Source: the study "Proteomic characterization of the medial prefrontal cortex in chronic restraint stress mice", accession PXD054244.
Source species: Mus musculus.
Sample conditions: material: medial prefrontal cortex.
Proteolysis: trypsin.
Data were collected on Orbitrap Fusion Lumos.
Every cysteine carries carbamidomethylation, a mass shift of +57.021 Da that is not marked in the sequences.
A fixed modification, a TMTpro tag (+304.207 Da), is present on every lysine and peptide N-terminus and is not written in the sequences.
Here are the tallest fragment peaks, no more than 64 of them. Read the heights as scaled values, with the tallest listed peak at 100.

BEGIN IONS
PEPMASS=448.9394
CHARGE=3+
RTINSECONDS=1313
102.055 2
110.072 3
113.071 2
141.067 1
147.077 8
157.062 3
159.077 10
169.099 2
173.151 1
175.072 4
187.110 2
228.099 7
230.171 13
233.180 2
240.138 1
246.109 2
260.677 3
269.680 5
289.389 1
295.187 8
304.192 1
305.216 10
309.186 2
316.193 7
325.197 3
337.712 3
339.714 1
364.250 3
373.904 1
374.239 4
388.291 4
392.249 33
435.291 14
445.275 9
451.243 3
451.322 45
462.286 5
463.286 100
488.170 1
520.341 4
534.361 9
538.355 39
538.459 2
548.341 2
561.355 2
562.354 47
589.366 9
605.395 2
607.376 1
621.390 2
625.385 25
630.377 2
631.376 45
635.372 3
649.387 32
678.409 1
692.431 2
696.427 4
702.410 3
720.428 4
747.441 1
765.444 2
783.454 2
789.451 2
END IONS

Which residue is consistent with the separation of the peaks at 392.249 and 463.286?
gap=71.037; residue=alanine (A); residue mass=71.037

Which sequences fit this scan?
1) SAVSASSK: 99%

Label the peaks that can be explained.
141.067 = int(SA-H2O), 147.077 = int(SS-CO), 157.062 = int(SS-H2O), 159.077 = int(SA), 169.099 = int(VS-H2O), 175.072 = int(SS), 187.110 = int(VS), 228.099 = int(SAS-H2O), 246.109 = int(SAS), 260.677 = y2-H2O++, 269.680 = y2++, 304.192 = y3-H2O++, 305.216 = cleaved tag, 339.714 = y4-H2O++, 364.250 = a1, 392.249 = b1, 435.291 = a2, 445.275 = b2-H2O, 451.322 = y1, 463.286 = b2, 520.341 = y2-H2O, 534.361 = a3, 538.355 = y2, 562.354 = b3, 607.376 = y3-H2O, 621.390 = a4, 625.385 = y3, 631.376 = b4-H2O, 649.387 = b4, 678.409 = y4-H2O, 692.431 = a5, 696.427 = y4, 702.410 = b5-H2O, 720.428 = b5, 765.444 = y5-H2O, 783.454 = y5, 789.451 = b6-H2O

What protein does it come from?
Cytochrome b-c1 complex subunit 7 (Uqcrb, Q9D855), residues 5 to 12.

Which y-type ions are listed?
y1, y2, y3, y4 and y5.

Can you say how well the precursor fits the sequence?
Theoretical m/z 448.9375; mass error +4.3 ppm.

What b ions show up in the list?
b1, b2, b3, b4 and b5.